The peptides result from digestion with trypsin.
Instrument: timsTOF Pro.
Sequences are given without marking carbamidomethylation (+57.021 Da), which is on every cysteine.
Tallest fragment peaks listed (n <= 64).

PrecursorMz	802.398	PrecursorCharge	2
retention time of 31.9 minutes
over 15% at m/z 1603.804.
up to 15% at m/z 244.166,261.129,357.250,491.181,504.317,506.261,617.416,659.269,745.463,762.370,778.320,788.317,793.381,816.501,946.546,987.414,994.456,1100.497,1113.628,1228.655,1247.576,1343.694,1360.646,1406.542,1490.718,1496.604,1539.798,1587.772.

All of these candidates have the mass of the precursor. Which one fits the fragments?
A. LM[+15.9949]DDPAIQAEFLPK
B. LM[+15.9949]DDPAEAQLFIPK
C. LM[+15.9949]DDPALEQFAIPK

Best fit: B
A count of matched b and y ions gives 13 for A, 17 for B and 11 for C.

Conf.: 90%
Identified fragments: y2 (244.166) | b2 (261.129) | y3 (357.250) | b4 (491.181) | y4 (504.317) | b6 (659.269) | y6 (745.463) | b7 (788.317) | y7 (816.501) | b9 (987.414) | b10 (1100.497) | y10 (1113.628) | y11 (1228.655) | b11 (1247.576) | y12 (1343.694) | b12 (1360.646) | y13 (1490.718) | parent (1603.804)